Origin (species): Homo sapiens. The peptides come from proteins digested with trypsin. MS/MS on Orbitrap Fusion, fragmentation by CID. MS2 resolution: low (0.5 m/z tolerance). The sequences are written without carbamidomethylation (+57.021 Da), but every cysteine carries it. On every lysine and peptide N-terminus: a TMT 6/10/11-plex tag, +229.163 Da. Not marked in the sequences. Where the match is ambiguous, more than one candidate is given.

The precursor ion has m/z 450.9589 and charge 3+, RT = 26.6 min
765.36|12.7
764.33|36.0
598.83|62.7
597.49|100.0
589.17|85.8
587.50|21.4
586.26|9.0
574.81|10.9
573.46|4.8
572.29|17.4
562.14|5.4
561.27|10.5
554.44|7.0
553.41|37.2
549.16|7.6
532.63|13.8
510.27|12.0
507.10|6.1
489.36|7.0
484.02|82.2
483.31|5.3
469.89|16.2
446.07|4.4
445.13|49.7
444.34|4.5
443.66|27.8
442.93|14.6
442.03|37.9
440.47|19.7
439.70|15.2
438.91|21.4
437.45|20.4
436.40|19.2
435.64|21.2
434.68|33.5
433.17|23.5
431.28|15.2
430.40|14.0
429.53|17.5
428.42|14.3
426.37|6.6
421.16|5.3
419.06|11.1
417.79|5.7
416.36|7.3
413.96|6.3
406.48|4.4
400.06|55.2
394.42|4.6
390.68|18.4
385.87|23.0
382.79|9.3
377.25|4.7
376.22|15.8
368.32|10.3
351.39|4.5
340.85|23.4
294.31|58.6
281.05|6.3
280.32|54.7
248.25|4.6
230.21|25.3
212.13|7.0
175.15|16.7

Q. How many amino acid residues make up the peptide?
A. 8 residues.

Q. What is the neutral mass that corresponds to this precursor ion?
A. Taking the proton mass 1.00728 off the m/z and then multiplying by 3 gives 1349.855 Da.

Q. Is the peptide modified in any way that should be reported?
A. No.

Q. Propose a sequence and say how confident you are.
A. KPNPAPLR
Chance of being right: 0.95

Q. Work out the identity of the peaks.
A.
* 175.15 = y1
* 294.31 = b1^2
* 368.32 = y3-17
* 382.79 = y7^2
* 400.06 = b3^2
* 445.13 = prec-18^3
* 484.02 = b5^2
* 532.63 = b6^2
* 553.41 = y5
* 554.44 = y5 iso1
* 587.50 = b1
* 589.17 = b7^2
* 764.33 = y7
* 765.36 = y7 iso1

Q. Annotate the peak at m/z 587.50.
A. m/z 587.50 is labelled b1, which refers to the first residue (K), charge 1+.

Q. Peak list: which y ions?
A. y1, y5 and y7.

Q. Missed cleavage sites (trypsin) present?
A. Count: 0.